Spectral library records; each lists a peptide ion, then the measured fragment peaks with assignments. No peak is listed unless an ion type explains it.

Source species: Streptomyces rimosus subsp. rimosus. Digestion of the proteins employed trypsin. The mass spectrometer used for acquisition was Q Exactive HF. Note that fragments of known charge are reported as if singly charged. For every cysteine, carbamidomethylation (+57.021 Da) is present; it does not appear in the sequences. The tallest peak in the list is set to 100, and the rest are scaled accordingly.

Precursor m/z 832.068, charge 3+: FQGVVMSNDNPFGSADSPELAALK
(217.134,31.0%) "PF-CO internal" | (227.102,11.2%) "PE internal" | (245.130,10.3%) "PF internal" | (256.166,14.2%) "GVV internal" | (259.109,13.0%) "b2-NH3" | (260.196,12.1%) "y2" | (276.135,42.1%) "b2" | (302.150,10.2%) "PFG internal" | (331.233,14.5%) "y3" | (333.157,24.6%) "b3"
(402.273,14.6%) "y4" | (404.232,16.6%) "a4" | (432.226,21.5%) "b4" | (515.356,12.3%) "y5" | (531.297,17.3%) "b5" | (662.342,15.1%) "b6" | (741.453,44.4%) "y7" | (828.492,42.5%) "y8" | (943.514,58.6%) "y9" | (978.445,12.4%) "b9"
(1014.549,30.9%) "y10" | (1075.467,13.4%) "b10-NH3" | (1092.481,52.2%) "b10" | (1101.577,31.0%) "y11" | (1158.604,100.0%) "y12" | (1305.680,13.8%) "y13" | (1402.726,48.7%) "y14"
Confidence: secure, 99%

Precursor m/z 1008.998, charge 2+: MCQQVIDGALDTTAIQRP
(257.125,14.5%) "QQ internal" | (272.173,7.7%) "y2" | (289.097,9.9%) "CQ internal" | (292.079,23.9%) "b2" | (400.231,11.9%) "y3" | (417.156,12.2%) "CQQ internal" | (420.138,15.3%) "b3" | (513.316,9.3%) "y4" | (516.224,10.6%) "CQQV internal" | (548.196,27.4%) "b4"
(584.357,8.6%) "y5" | (647.266,22.6%) "b5" | (786.450,31.8%) "y7" | (901.476,24.3%) "y8" | (1014.552,56.5%) "y9" | (1085.598,10.7%) "y10" | (1142.616,80.0%) "y11" | (1257.647,82.5%) "y12" | (1370.732,100.0%) "y13" | (1469.798,37.4%) "y14"
(1597.860,10.8%) "y15"
Confidence: secure, 99%

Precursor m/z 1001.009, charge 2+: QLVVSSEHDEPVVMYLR
(175.120,12.9%) "y1" | (197.129,6.3%) "PV internal" | (213.160,4.1%) "LV internal" | (214.156,17.4%) "a2" | (224.140,8.3%) "b2-H2O" | (242.151,28.8%) "b2" | (296.197,4.0%) "PVV internal" | (323.209,10.3%) "b3-H2O" | (324.191,10.2%) "b3-NH3" | (341.219,33.8%) "b3"
(422.278,4.9%) "b4-H2O" | (423.260,5.6%) "b4-NH3" | (451.268,7.3%) "y3" | (582.309,12.3%) "y4" | (681.378,7.5%) "y5" | (877.500,47.1%) "y7" | (978.460,8.8%) "b9-NH3" | (992.011,14.8%) "parent-H2O++" | (1006.543,37.6%) "y8" | (1107.501,9.0%) "b10-NH3"
(1121.568,38.8%) "y9" | (1124.523,5.2%) "b10" | (1258.631,64.0%) "y10" | (1387.669,21.9%) "y11" | (1474.705,36.3%) "y12" | (1543.726,11.7%) "y13-H2O" | (1561.735,100.0%) "y13" | (1660.806,66.3%) "y14" | (1759.873,32.8%) "y15" | (1872.946,4.8%) "y16"
Confidence: secure, 99%